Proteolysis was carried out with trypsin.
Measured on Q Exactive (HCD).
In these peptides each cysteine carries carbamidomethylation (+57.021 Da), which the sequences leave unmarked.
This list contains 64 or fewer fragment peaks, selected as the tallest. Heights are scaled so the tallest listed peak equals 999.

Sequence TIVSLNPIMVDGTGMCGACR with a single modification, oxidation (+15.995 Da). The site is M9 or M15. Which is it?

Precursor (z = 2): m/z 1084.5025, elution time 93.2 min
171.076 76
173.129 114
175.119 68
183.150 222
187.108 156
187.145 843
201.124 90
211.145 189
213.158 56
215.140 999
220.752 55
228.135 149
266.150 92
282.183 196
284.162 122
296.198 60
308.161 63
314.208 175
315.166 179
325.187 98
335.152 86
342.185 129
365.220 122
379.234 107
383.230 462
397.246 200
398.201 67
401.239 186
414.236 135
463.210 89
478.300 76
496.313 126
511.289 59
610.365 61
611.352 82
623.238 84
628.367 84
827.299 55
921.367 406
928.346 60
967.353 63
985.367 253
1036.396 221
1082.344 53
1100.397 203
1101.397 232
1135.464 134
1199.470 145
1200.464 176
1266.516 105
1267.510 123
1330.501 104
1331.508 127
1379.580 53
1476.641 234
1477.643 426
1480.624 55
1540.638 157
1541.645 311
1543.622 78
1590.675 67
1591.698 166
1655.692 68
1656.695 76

Modification site M15, peptide TIVSLNPIMVDGTGM(ox)CGACR. The ion evidence from y9 at 985.367, y10 at 1100.397 and y11 at 1199.470 matches a modified M15 and not a modification on M9.

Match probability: 0.99
Fragment annotation:
* 173.129 = int. SL-CO
* 175.119 = y1
* 183.150 = int. PI-CO
* 187.108 = int. VS
* 187.145 = a2
* 201.124 = int. SL
* 211.145 = int. PI
* 213.158 = int. IV
* 215.140 = b2
* 228.135 = int. LN
* 296.198 = b3-H2O
* 314.208 = b3
* 315.166 = int. SLN
* 325.187 = int. LNP
* 335.152 = y2
* 342.185 = int. PIM
* 383.230 = b4-H2O
* 401.239 = b4
* 414.236 = int. VSLN
* 463.210 = y4
* 496.313 = b5-H2O
* 610.365 = b6-H2O
* 623.238 = y5
* 628.367 = b6
* 827.299 = y7
* 921.367 = y9-CH4SO
* 928.346 = y8
* 967.353 = y9-H2O
* 985.367 = y9
* 1036.396 = y10-CH4SO
* 1100.397 = y10
* 1101.397 = y10 isotope
* 1135.464 = y11-CH4SO
* 1199.470 = y11
* 1200.464 = y11 isotope
* 1330.501 = y12
* 1331.508 = y12 isotope
* 1476.641 = y14-CH4SO
* 1540.638 = y14